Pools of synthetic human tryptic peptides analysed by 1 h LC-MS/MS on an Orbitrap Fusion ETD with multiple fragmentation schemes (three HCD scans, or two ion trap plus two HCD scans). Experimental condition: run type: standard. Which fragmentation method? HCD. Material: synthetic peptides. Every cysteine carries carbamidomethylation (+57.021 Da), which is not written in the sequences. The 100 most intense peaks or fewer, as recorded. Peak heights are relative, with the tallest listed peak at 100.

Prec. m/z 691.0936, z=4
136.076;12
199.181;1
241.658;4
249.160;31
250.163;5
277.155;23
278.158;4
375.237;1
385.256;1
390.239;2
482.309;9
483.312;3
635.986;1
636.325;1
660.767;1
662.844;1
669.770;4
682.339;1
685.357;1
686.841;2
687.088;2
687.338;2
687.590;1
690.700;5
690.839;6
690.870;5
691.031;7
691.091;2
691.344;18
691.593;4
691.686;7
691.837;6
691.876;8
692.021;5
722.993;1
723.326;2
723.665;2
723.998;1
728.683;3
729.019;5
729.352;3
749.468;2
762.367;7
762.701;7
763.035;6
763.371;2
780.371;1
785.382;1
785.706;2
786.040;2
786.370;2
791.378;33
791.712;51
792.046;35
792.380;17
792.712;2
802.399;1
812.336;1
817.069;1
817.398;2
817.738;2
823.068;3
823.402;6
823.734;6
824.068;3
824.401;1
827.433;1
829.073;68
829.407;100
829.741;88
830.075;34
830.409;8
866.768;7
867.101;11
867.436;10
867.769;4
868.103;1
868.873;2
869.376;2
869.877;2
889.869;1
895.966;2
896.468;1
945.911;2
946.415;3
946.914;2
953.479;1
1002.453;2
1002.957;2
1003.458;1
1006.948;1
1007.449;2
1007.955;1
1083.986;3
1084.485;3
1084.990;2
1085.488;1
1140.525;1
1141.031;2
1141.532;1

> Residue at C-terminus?
It is arginine (R).

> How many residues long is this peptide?
23 residues in total.

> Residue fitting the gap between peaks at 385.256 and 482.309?
The spacing comes out at 97.053. That corresponds to proline (P), residue mass 97.053.

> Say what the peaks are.
y3 = 385.256, y4 = 482.309, y4++ = 241.658, y7 = 749.468, y7++ = 375.237, y14++ = 827.433, y15++ = 895.966, y16++ = 953.479, y16+++ = 635.986, y18+++ = 728.683, y19+++ = 762.367, y20+++ = 791.378, y21+++ = 829.073, y22+++ = 866.768, b2 = 277.155, b3 = 390.239, b16++ = 1006.948, b18++ = 1083.986, b18+++ = 722.993, b19++ = 1140.525, a2 = 249.160, prec-NH3++++ = 686.841, prec++++ = 691.091, Y immonium = 136.076, a2 isotope = 250.163, b2 isotope = 278.158, y4 isotope = 483.312, y16+++ isotope = 636.325, prec-NH3++++ isotope = 687.088, prec-NH3++++ 2nd isotope = 687.338, prec-NH3++++ 3rd isotope = 687.590, b18+++ isotope = 723.326, b18+++ 2nd isotope = 723.665, b18+++ 3rd isotope = 723.998, y18+++ isotope = 729.019, y18+++ 2nd isotope = 729.352, y19+++ isotope = 762.701, y19+++ 2nd isotope = 763.035, y19+++ 3rd isotope = 763.371, y20+++ isotope = 791.712, y20+++ 2nd isotope = 792.046, y20+++ 3rd isotope = 792.380, y21+++ isotope = 829.407, y21+++ 2nd isotope = 829.741, y21+++ 3rd isotope = 830.075, y22+++ isotope = 867.101, y22+++ 2nd isotope = 867.436, y22+++ 3rd isotope = 867.769, y15++ isotope = 896.468, b16++ isotope = 1007.449, b16++ 2nd isotope = 1007.955, b18++ isotope = 1084.485, b18++ 2nd isotope = 1084.990, b18++ 3rd isotope = 1085.488, b19++ isotope = 1141.031, b19++ 2nd isotope = 1141.532

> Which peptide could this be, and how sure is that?
YLISTYDDHYNRHGYNPGLPPLR
Estimated probability: 99%
Lower-ranked matches: none